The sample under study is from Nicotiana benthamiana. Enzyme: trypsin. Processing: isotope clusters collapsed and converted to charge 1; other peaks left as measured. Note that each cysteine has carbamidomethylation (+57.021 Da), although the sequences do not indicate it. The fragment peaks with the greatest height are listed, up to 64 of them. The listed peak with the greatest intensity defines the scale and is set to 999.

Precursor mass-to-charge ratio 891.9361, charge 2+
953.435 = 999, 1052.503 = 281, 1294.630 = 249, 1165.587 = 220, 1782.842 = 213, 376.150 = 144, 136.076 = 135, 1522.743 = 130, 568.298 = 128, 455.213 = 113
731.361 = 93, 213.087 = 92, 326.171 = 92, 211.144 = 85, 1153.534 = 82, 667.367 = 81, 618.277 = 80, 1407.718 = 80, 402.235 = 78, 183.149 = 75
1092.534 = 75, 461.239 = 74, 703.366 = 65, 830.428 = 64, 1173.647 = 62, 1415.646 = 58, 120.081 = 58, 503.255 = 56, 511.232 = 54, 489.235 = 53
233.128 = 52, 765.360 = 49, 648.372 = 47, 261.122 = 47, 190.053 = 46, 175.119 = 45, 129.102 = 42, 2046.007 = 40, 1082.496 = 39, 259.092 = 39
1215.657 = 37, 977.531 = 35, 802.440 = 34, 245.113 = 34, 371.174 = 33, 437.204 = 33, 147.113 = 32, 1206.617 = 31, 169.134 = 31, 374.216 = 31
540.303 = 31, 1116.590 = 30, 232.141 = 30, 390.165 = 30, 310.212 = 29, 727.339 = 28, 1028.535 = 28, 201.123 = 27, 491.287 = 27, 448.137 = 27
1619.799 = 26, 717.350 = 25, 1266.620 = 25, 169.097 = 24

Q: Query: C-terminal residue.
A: R = arginine.

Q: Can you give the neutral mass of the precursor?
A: 1781.858 Da, the result of (m/z minus 1.00728) times 2.

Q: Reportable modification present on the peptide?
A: Modifications to report: none.

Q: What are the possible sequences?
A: YPDIELVPEEEFFR (0.99)

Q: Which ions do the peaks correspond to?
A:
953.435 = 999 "y7", 1052.503 = 281 "y8", 1294.630 = 249 "y10", 1165.587 = 220 "y9", 1782.842 = 213 "unknown", 376.150 = 144 "b3", 136.076 = 135 "Y immonium", 1522.743 = 130 "y12", 568.298 = 128 "int PDIEL", 455.213 = 113 "int PDIE"
731.361 = 93 "b6", 213.087 = 92 "int PD", 326.171 = 92 "int PDI", 211.144 = 85 "unknown", 1153.534 = 82 "unknown", 667.367 = 81 "int PDIELV", 618.277 = 80 "b5", 1407.718 = 80 "y11", 402.235 = 78 "unknown", 183.149 = 75 "unknown"
1092.534 = 75 "unknown", 461.239 = 74 "a4", 703.366 = 65 "a6", 830.428 = 64 "b7", 1173.647 = 62 "unknown", 1415.646 = 58 "unknown", 120.081 = 58 "F immonium", 503.255 = 56 "unknown", 511.232 = 54 "unknown", 489.235 = 53 "b4"
233.128 = 52 "a2", 765.360 = 49 "unknown", 648.372 = 47 "unknown", 261.122 = 47 "b2", 190.053 = 46 "unknown", 175.119 = 45 "y1", 129.102 = 42 "unknown", 2046.007 = 40 "unknown", 1082.496 = 39 "unknown", 259.092 = 39 "int EE"
1215.657 = 37 "unknown", 977.531 = 35 "unknown", 802.440 = 34 "unknown", 245.113 = 34 "unknown", 371.174 = 33 "unknown", 437.204 = 33 "unknown", 147.113 = 32 "unknown", 1206.617 = 31 "unknown", 169.134 = 31 "unknown", 374.216 = 31 "unknown"
540.303 = 31 "unknown", 1116.590 = 30 "unknown", 232.141 = 30 "unknown", 390.165 = 30 "unknown", 310.212 = 29 "int LVP", 727.339 = 28 "y5", 1028.535 = 28 "unknown", 201.123 = 27 "unknown", 491.287 = 27 "unknown", 448.137 = 27 "unknown"
1619.799 = 26 "y13", 717.350 = 25 "unknown", 1266.620 = 25 "unknown", 169.097 = 24 "unknown"